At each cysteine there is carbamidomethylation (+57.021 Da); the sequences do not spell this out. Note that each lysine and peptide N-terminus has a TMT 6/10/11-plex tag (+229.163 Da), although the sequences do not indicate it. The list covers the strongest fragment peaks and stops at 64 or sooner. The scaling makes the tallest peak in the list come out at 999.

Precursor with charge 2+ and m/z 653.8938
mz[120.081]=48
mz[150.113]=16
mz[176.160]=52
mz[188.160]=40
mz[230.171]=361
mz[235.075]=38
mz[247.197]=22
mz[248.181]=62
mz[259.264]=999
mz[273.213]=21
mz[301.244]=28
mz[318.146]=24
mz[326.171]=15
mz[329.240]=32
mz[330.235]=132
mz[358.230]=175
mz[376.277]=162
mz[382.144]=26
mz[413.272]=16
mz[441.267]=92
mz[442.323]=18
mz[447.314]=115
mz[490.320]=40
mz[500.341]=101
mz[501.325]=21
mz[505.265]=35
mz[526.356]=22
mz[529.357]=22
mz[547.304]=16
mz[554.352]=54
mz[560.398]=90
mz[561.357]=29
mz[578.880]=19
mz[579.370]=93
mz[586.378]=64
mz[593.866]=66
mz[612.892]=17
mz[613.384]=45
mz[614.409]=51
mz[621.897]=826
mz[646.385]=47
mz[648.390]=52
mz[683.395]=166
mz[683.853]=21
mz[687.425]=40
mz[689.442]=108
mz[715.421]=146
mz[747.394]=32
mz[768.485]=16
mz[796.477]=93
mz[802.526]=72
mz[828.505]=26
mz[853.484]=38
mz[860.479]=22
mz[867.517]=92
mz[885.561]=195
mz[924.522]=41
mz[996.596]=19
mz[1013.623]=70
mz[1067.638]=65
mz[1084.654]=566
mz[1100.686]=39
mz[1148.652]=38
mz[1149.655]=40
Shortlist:
1) QM[+15.9949]IELAK, favoured, 65%
2) QM[+15.9949]IEIAK, outside chance, 35%
These differ only by I and L, which have the same mass.
Observed mass: 1305.773 Da
Fragment ions, taking the likeliest candidate:
230.171  whole tag
330.235  a1
358.230  b1
376.277  y1
441.267  b2-CH4SO
447.314  y2
505.265  b2
554.352  b3-CH4SO
560.398  y3
621.897  parent-CH4SO^2
683.395  b4-CH4SO
689.442  y4
747.394  b4
796.477  b5-CH4SO
802.526  y5
860.479  b5
867.517  b6-CH4SO
885.561  y6-CH4SO

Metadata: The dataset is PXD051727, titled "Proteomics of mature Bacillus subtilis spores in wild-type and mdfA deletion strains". Organism(s): Bacillus subtilis PY79. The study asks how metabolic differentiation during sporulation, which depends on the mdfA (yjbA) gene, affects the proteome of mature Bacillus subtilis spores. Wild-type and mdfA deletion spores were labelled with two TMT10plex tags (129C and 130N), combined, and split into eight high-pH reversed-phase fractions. Sample details: strain: PY79; material: mature spores; extract: high pH reversed-phase peptide fraction; fraction: 4. Digestion: trypsin. Data acquired on Orbitrap Fusion.